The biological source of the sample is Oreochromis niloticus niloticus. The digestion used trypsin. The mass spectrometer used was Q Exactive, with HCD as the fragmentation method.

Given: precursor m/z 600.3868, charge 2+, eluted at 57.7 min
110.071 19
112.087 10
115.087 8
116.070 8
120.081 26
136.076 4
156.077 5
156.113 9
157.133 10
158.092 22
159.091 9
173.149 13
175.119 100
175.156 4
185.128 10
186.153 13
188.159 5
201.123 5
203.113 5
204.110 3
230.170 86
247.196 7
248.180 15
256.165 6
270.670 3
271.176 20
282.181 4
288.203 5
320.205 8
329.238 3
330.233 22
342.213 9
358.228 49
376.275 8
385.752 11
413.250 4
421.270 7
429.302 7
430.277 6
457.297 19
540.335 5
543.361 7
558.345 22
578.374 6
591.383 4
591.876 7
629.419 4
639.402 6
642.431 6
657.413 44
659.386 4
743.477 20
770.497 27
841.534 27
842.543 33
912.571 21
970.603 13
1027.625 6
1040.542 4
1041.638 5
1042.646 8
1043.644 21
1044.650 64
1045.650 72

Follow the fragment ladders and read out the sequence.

From precursor m/z 600.3868 and charge 2+, the neutral mass comes to 1198.759 Da.

In the y series, reading runs from the C-terminus and begins at water plus a proton (19.018):
y1 175.119: +156.101 = R
y2 288.203: +113.084 = L/I
y4 430.277: +142.074 = possibly A + A
y5 543.361: +113.084 = L/I
y6 642.431: +99.070 = V
y7 743.477: +101.046 = T
y8 842.543: +99.066 = V
Subtract the last y ion from the whole peptide (MH+): 357.22 = Q with the terminal +229.16

Starting from a proton (1.007), the b series reads from the N-terminus:
b1 358.228: +357.221 = Q with the terminal +229.16
b2 457.297: +99.069 = V
b3 558.345: +101.048 = T
b4 657.413: +99.068 = V
b5 770.497: +113.084 = L/I
b6 841.534: +71.037 = A
b7 912.571: +71.037 = A
Gap between the last b ion and the whole peptide (MH+, less water): 269.18 = a gap that fits L/I + R (order open)

Spectrum assigned to [TMT6plex]-QVTVLAALR (calc. 1198.760 Da). Note that the steps do not separate L from I.

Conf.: 99%
Peak labels:
m/z 112.087: immonium R-NH3
m/z 157.133: int. LA-CO
m/z 158.092: y1-NH3
m/z 175.119: y1
m/z 185.128: int. LA
m/z 201.123: int. VT
m/z 230.170: cleaved tag
m/z 256.165: int. LAA
m/z 271.176: y2-NH3
m/z 288.203: y2
m/z 330.233: a1
m/z 342.213: y3-NH3
m/z 358.228: b1
m/z 413.250: y4-NH3
m/z 429.302: a2
m/z 430.277: y4
m/z 457.297: b2
m/z 540.335: b3-H2O
m/z 543.361: y5
m/z 558.345: b3
m/z 591.383: p-H2O^2
m/z 591.876: p-NH3^2
m/z 629.419: a4
m/z 639.402: b4-H2O
m/z 642.431: y6
m/z 657.413: b4
m/z 743.477: y7
m/z 770.497: b5
m/z 841.534: b6
m/z 842.543: y8
m/z 912.571: b7